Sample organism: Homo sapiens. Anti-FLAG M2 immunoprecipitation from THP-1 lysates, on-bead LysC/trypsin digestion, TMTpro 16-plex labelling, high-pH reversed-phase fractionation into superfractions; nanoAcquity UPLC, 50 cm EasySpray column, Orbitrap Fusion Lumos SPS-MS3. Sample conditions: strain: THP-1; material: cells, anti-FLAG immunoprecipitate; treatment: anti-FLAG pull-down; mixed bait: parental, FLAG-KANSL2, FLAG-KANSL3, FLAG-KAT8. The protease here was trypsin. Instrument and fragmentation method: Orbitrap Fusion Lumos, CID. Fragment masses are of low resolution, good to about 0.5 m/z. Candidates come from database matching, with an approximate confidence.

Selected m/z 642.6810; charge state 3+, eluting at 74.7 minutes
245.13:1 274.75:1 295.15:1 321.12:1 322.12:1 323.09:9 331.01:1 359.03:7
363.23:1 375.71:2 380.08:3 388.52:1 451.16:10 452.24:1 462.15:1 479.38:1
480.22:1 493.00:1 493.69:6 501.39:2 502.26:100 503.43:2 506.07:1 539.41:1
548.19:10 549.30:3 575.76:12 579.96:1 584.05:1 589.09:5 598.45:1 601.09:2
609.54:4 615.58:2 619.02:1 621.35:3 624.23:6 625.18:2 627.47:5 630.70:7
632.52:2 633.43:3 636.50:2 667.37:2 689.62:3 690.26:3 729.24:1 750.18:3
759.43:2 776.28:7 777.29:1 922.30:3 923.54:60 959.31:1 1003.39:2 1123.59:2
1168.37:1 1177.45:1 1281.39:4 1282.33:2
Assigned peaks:
mz,ion
451.16,y1 +K[TMTpro]
548.19,y2 +P
323.09,y3^2 +P
380.08,y4^2 +N
502.26,y6^2 +PM[Oxidation]
575.76,y7^2 +F
776.28,b4
923.54,b5 +F
1281.39,b8 +PM[Oxidation]N
452.24,y1 M+1
777.29,b4 M+1
1282.33,b8 M+1
Likeliest peptide: [TMTpro]-EDQVFPM[Oxidation]NPPK[TMTpro] 0.99
Chemical formula: C74[13C]14H138N16[15N]4O25S
Calculated mass: 1925.0214 Da
Bonds covered: 6 of 10
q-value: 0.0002
Protein: Myosin-8 (MYH8, P13535)
Location: 76-86
Protein's organism: Homo sapiens
Order not shown by the fragments: E1-V4, P6-M7